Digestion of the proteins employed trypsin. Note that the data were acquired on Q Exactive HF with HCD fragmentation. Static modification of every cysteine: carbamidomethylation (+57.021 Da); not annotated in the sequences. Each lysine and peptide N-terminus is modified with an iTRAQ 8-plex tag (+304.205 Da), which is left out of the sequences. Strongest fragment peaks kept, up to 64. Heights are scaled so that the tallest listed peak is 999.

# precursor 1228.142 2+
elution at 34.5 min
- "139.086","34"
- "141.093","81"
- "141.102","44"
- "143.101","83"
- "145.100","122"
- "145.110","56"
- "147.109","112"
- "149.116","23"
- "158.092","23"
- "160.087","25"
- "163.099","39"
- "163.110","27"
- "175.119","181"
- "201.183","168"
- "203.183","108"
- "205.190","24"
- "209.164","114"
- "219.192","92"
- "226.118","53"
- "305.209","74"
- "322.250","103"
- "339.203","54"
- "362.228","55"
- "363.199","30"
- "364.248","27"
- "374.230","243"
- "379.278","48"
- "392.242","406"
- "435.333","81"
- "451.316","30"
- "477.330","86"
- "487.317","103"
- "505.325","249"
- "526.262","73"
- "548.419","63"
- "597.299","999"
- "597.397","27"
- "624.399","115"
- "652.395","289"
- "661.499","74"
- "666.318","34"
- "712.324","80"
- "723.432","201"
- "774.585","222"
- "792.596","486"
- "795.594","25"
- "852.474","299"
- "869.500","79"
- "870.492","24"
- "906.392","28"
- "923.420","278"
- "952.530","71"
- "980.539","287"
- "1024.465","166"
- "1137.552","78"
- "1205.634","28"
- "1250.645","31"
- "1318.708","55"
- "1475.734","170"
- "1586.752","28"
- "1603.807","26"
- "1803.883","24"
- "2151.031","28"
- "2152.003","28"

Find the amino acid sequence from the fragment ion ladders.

Precursor: m/z 1228.142; charge: 2+; neutral mass: 2454.269 Da.

The y ions, taken from the C-terminus, build up from water plus a proton (19.018):
y1 175.119: +156.101 = R
y3 363.199: +188.080 = perhaps G + M, or S + T (order unknown)
y4 526.262: +163.063 = Y
y5 597.299: +71.037 = A
y6 712.324: +115.025 = possibly D
y(n) 923.420: +211.096 = perhaps N + P (order unknown)
y(n) 1024.465: +101.045 = T
y(n) 1137.552: +113.087 = L/I
y(n) 1250.645: +113.093 = L/I
y(n) 1603.807: +353.162 = an unread stretch
y(n) 1803.883: +200.076 = perhaps A + E (order unknown)
Mass difference, last y ion to MH+: 651.39 = an unread stretch

From a start of one proton (1.007), the b ions read from the N-terminal end:
b1 392.242: +391.235 = S with the terminal +304.21
b2 505.325: +113.083 = L/I
b3 652.395: +147.070 = F
b4 723.432: +71.037 = A
b5 852.474: +129.042 = E
b6 980.539: +128.065 = Q
b8 1205.634: +225.095 = perhaps P + Q (order unknown)
b9 1318.708: +113.074 = L/I

So far the sequence reads SLFAEQ[225.095]LLT[211.096][115.025]AY[188.080]R, with masses in place of the unread parts. Mass does not tell L from I, so L stands for either.

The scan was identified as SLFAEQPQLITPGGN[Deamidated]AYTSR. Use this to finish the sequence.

Gap 225.095 -> PQ (225.111)
Gap 211.096 -> PGG (211.096)
Gap 115.025 -> N[Deamidated] (115.027)
Gap 188.080 -> TS (188.080)
Peptide mass: 2454.270 Da (calculated).

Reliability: very strong
Ion assignments: 158.092: y1-NH3, 175.119: y1, 226.118: int(QP), 339.203: int(PQL), 363.199: y3, 364.248: a1, 392.242: b1, 477.330: a2, 487.317: b2-H2O, 505.325: b2, 526.262: y4, 597.299: y5, 624.399: a3, 652.395: b3, 712.324: y6, 723.432: b4, 852.474: b5, 906.392: y9-NH3, 923.420: y9, 980.539: b6, 1024.465: y10, 1137.552: y11, 1205.634: b8, 1250.645: y12, 1318.708: b9, 1475.734: y14, 1603.807: y15, 1803.883: y17